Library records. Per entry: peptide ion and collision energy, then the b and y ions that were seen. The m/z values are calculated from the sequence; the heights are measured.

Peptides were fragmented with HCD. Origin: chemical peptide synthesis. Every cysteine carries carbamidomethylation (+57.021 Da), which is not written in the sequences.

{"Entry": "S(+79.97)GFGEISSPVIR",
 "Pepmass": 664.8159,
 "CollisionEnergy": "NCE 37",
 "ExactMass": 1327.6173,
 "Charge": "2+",
 "peakList": {"175.119": [25, "y1"], "225.027": [3, "b2"], "288.203": [4, "y2"], "372.096": [28, "b3"], "429.117": [4, "b4"], "484.324": [23, "y4"], "558.160": [2, "b5"], "571.356": [24, "y5"], "658.388": [89, "y6"], "771.472": [72, "y7"], "900.515": [27, "y8"], "957.536": [100, "y9"]}}

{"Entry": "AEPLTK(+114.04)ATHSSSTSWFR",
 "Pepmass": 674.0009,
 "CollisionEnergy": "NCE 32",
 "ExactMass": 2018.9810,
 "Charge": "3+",
 "peakList": {"175.119": [18, "y1"], "201.087": [28, "b2"], "298.140": [4, "b3"], "547.754": [8, "y9 2+"], "595.299": [20, "y4"], "598.278": [6, "y10 2+"], "633.797": [7, "y11 2+"], "696.346": [14, "y5"], "754.866": [21, "y12 2+"], "783.378": [19, "y6"], "805.390": [100, "y13 2+"], "861.932": [47, "y14 2+"], "870.410": [43, "y7"], "910.458": [96, "y15 2+"], "957.442": [65, "y8"], "1094.501": [30, "y9"], "1195.549": [27, "y10"], "1266.586": [28, "y11"]}}

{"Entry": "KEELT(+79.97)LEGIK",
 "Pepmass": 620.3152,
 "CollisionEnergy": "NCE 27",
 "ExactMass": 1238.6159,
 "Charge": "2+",
 "peakList": {"147.113": [87, "y1"], "258.145": [33, "b2"], "260.197": [11, "y2"], "317.218": [89, "y3"], "387.187": [15, "b3"], "446.261": [37, "y4"], "500.271": [33, "b4"], "559.345": [63, "y5"], "740.359": [20, "y6"], "794.370": [9, "b6"], "853.443": [24, "y7"], "923.412": [28, "b7"], "980.434": [33, "b8"], "982.486": [54, "y8"], "1093.518": [100, "b9"], "1111.528": [76, "y9"]}}

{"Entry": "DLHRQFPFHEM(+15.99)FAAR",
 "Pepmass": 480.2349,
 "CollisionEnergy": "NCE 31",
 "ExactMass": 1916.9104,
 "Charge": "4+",
 "peakList": {"175.119": [31, "y1"], "229.118": [5, "b2"], "246.156": [23, "y2"], "261.643": [3, "b4 2+"], "317.193": [30, "y3"], "325.672": [23, "b5 2+"], "366.177": [12, "b3"], "374.511": [4, "y9 3+"], "393.533": [4, "b9 3+"], "399.206": [21, "b6 2+"], "436.548": [15, "b10 3+"], "439.203": [36, "y7 2+"], "447.733": [10, "b7 2+"], "464.262": [61, "y4"], "485.559": [8, "b11 3+"], "512.737": [15, "y8 2+"], "518.254": [22, "y12 3+"], "521.267": [15, "b8 2+"], "522.278": [12, "b4"], "558.261": [13, "b13 3+"], "561.263": [47, "y9 2+"], "563.940": [100, "y13 3+"], "589.796": [16, "b9 2+"], "611.297": [21, "y5"], "634.798": [4, "y10 2+"], "650.337": [10, "b5"], "654.318": [11, "b10 2+"], "740.340": [20, "y6"], "797.405": [13, "b6"], "877.398": [7, "y7"], "1041.526": [12, "b8"]}}

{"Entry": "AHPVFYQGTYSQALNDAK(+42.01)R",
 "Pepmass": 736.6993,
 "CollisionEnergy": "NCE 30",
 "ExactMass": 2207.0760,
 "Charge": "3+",
 "peakList": {"175.119": [32, "y1"], "209.103": [85, "b2"], "306.156": [3, "b3"], "323.169": [4, "y5 2+"], "345.224": [11, "y2"], "405.224": [10, "b4"], "416.262": [37, "y3"], "422.211": [9, "b7 2+"], "479.259": [7, "y8 2+"], "501.246": [8, "b9 2+"], "531.289": [28, "y4"], "552.293": [24, "b5"], "626.293": [3, "b11 2+"], "645.331": [100, "y5"], "715.356": [23, "b6"], "725.841": [4, "b13 2+"], "758.416": [95, "y6"], "829.453": [79, "y7"], "843.415": [20, "b7"], "900.436": [13, "b8"], "957.511": [31, "y8"], "1001.484": [27, "b9"], "1044.543": [32, "y9"], "1164.547": [8, "b10"], "1207.607": [9, "y10"]}}

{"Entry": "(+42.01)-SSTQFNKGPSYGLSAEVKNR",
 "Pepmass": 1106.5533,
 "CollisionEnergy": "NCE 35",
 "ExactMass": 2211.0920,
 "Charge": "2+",
 "peakList": {"175.119": [13, "y1"], "289.162": [10, "y2"], "318.130": [18, "b3"], "417.257": [14, "y3"], "446.188": [19, "b4"], "516.325": [18, "y4"], "593.257": [14, "b5"], "645.368": [8, "y5"], "660.849": [3, "y12 2+"], "689.360": [5, "y13 2+"], "707.299": [2, "b6"], "716.405": [6, "y6"], "753.407": [15, "y14 2+"], "803.437": [20, "y7"], "810.429": [6, "y15 2+"], "883.963": [8, "y16 2+"], "892.416": [10, "b8"], "916.521": [6, "y8"], "947.992": [3, "y17 2+"], "973.543": [33, "y9"], "998.516": [4, "y18 2+"], "1042.032": [3, "y19 2+"], "1136.606": [12, "y10"], "1223.638": [8, "y11"], "1320.691": [58, "y12"], "1377.712": [100, "y13"], "1505.807": [15, "y14"], "1619.850": [10, "y15"], "1766.918": [4, "y16"]}}

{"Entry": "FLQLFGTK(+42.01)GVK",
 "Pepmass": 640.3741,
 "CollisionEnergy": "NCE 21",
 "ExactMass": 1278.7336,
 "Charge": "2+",
 "peakList": {"147.113": [16, "y1"], "246.181": [2, "y2"], "261.160": [32, "b2"], "303.203": [12, "y3"], "389.218": [70, "b3"], "389.727": [4, "y7 2+"], "473.308": [6, "y4"], "502.302": [37, "b4"], "510.298": [74, "y9 2+"], "566.840": [10, "y10 2+"], "574.356": [10, "y5"], "631.377": [100, "y6"], "649.371": [29, "b5"], "706.392": [4, "b6"], "778.446": [81, "y7"], "807.440": [2, "b7"], "891.530": [58, "y8"], "977.545": [5, "b8"], "1019.588": [38, "y9"], "1034.567": [1, "b9"], "1132.672": [1, "y10"], "1133.635": [11, "b10"]}}